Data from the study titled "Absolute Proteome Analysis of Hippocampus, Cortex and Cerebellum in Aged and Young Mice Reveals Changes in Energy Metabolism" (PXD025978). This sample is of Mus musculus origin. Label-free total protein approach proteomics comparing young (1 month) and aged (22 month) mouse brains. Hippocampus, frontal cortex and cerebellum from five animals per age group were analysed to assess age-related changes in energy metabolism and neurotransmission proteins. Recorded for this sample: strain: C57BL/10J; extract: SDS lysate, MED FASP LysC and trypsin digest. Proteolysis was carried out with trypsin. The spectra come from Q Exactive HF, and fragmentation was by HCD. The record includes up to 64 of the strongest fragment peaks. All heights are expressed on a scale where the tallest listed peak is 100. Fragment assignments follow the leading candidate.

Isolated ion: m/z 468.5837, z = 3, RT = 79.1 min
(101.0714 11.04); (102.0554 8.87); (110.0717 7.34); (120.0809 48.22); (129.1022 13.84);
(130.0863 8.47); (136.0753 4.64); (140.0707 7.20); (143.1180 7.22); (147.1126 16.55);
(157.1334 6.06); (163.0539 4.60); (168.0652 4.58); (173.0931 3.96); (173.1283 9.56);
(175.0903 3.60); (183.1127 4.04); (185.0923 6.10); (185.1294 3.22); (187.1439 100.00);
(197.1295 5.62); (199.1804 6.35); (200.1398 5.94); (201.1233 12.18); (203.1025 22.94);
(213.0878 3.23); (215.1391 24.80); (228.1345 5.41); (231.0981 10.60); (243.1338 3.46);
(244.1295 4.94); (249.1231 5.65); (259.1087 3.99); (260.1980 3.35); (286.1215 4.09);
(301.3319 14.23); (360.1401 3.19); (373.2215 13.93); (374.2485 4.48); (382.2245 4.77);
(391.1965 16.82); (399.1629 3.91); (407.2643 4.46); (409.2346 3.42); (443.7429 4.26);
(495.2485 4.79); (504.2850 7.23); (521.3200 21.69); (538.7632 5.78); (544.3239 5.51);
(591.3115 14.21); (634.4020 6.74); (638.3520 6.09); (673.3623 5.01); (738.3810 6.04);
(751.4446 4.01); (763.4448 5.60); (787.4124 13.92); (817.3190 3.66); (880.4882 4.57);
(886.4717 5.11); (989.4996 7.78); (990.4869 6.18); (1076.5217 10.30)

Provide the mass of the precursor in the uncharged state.
(m/z − 1.00728) × 3 = 1402.729 Da.

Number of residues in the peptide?
Its length is 12 residues.

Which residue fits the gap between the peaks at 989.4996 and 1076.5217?
Peak-to-peak difference 87.0221; matches serine (S), residue mass 87.0320.

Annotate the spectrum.
mz,ion
147.1126,y1 +K
260.1980,y2 +L
407.2643,y3 +F
544.3239,y4 +H
673.3623,y5 +E
787.4124,y6 +N
886.4717,y7 +V
443.7429,y7++
989.4996,y8 +C
495.2485,y8++
1076.5217,y9 +S
538.7632,y9++
215.1391,b2 +TL
129.1022,y1-H2O
130.0863,y1-NH3
197.1295,b2-H2O
187.1439,a2
173.1283,internal-LS-CO
183.1127,internal-LS-H2O
201.1233,internal-LS
102.0554,imm E
110.0717,imm H
120.0809,imm F

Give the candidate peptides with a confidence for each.
- TLLSCVNEHFLK | very high

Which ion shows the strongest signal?
The m/z 187.1439 peak is a2, meaning the first 2 residues (TL), charge 1+, minus CO.

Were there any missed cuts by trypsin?
No missed sites.